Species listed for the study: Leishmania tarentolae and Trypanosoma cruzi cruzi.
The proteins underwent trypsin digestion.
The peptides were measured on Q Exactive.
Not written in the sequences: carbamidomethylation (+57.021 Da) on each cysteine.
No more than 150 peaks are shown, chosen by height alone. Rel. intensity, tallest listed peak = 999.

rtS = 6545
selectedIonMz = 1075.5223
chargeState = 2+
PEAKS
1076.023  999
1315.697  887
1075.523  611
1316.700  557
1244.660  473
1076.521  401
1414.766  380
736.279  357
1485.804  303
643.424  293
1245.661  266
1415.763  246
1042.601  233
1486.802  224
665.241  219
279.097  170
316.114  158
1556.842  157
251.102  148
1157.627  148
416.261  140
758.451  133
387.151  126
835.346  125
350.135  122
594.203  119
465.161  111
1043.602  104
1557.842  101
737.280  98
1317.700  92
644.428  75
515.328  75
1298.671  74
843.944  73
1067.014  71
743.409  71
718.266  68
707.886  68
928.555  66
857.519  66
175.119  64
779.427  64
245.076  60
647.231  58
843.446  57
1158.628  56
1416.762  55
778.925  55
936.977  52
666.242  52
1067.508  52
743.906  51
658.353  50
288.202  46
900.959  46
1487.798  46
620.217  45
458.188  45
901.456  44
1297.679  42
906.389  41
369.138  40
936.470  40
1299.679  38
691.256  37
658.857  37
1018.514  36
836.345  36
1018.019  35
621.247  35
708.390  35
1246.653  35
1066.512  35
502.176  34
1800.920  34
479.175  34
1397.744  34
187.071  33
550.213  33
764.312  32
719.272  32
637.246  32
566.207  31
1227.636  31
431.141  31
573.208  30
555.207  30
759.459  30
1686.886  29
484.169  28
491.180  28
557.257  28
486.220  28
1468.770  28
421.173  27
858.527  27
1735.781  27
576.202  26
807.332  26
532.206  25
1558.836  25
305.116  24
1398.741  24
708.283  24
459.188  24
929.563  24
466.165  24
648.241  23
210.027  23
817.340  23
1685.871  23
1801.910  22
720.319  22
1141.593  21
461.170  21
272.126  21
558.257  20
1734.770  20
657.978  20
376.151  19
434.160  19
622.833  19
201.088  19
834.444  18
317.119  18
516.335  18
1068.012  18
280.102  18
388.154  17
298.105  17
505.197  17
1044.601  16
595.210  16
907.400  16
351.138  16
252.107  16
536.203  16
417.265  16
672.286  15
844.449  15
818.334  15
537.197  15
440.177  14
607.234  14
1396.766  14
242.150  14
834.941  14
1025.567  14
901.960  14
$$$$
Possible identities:
* DYADEAAVASDNAVDKVQLR [firm, 99%]
Molecular formula: C90H144N26O35
Theoretical neutral mass: 2149.0287 Da
Error: +0.6 ppm
Matched intensity: 91%
Cleavages seen: 18 of 19
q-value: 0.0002
Observed mass: 2149.030 Da
Peak identities: {"175.12": "y1", "288.20": "y2", "416.26": "y3", "515.33": "y4", "643.42": "y5", "758.45": "y6", "857.52": "y7", "928.56": "y8", "1042.60": "y9", "1157.63": "y10", "1244.66": "y11", "622.83": "y11++", "1315.70": "y12", "658.35": "y12++", "1414.77": "y13", "707.89": "y13++", "1485.80": "y14", "743.41": "y14++", "1556.84": "y15", "778.93": "y15++", "1685.87": "y16", "843.45": "y16++", "1800.92": "y17", "900.96": "y17++", "936.47": "y18++", "279.10": "b2", "350.14": "b3", "465.16": "b4", "594.20": "b5", "665.24": "b6", "736.28": "b7", "835.35": "b8", "906.39": "b9", "1734.77": "b17", "1025.57": "y9-NH3", "1227.64": "y11-NH3", "1297.68": "y12-H2O", "1298.67": "y12-NH3", "1396.77": "y13-H2O", "1397.74": "y13-NH3", "1468.77": "y14-NH3", "834.44": "y16-H2O++", "647.23": "b6-H2O", "718.27": "b7-H2O", "817.34": "b8-H2O", "251.10": "a2", "566.21": "a5", "637.25": "a6", "708.28": "a7", "1066.51": "precursor-H2O++", "1067.01": "precursor-NH3++", "1075.52": "precursor++", "187.07": "internal AD", "201.09": "internal EA", "242.15": "internal QL", "245.08": "internal DE", "272.13": "internal EAA", "298.11": "internal ADE-H2O", "316.11": "internal ADE", "387.15": "internal ADEA", "479.18": "internal YADE", "252.11": "a2 isotope", "280.10": "b2 isotope", "317.12": "internal ADE isotope", "351.14": "b3 isotope", "388.15": "internal ADEA isotope", "417.27": "y3 isotope", "466.17": "b4 isotope", "516.34": "y4 isotope", "595.21": "b5 isotope", "644.43": "y5 isotope", "658.86": "y12++ isotope", "666.24": "b6 isotope", "708.39": "y13++ isotope", "719.27": "b7-H2O isotope", "737.28": "b7 isotope", "743.91": "y14++ isotope", "759.46": "y6 isotope", "779.43": "y15++ isotope", "834.94": "y16-H2O++ isotope", "836.35": "b8 isotope", "843.94": "y16++ isotope", "844.45": "y16++ 2nd isotope", "858.53": "y7 isotope", "901.46": "y17++ isotope", "901.96": "y17++ 2nd isotope", "907.40": "b9 isotope", "929.56": "y8 isotope", "936.98": "y18++ isotope", "1043.60": "y9 isotope", "1044.60": "y9 2nd isotope", "1067.51": "precursor-NH3++ isotope", "1068.01": "precursor-NH3++ 2nd isotope", "1076.02": "precursor++ isotope", "1076.52": "precursor++ 2nd isotope", "1158.63": "y10 isotope", "1245.66": "y11 isotope", "1299.68": "y12-NH3 isotope", "1316.70": "y12 isotope", "1317.70": "y12 2nd isotope", "1398.74": "y13-NH3 isotope", "1415.76": "y13 isotope", "1416.76": "y13 2nd isotope", "1486.80": "y14 isotope", "1487.80": "y14 2nd isotope", "1557.84": "y15 isotope", "1558.84": "y15 2nd isotope", "1686.89": "y16 isotope", "1735.78": "b17 isotope", "1801.91": "y17 isotope"}